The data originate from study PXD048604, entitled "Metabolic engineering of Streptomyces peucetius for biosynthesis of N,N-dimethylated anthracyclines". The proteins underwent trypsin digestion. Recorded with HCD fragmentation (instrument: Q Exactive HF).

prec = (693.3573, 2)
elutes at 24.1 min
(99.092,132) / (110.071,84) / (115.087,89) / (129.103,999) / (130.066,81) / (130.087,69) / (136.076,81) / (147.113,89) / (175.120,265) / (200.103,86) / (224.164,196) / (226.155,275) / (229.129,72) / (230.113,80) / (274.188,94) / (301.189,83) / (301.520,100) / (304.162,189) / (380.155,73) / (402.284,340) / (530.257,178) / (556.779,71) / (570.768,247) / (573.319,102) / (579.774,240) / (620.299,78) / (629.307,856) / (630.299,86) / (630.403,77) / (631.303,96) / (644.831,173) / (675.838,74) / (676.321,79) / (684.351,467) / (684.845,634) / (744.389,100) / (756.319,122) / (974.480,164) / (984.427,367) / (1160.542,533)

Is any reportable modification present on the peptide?
Modified: yes (cyclisation to pyroglutamate on the N-terminus).

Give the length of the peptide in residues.
The peptide is 11 residues long.

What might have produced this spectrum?
1. (-17.03)-QERETELDRVK (prob. 99%)

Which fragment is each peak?
y1 +K: 147.113
y3 +RV: 402.284
y5 +LD: 630.403
y9^2+: 573.319
b6: 756.319
b8 +LD: 984.427
b9^2+ +R: 570.768
b10^2+ +V: 620.299
y1-18: 129.103
y1-17: 130.087
b3-17: 380.155
precursor-18^2+: 684.351
precursor-17^2+: 684.845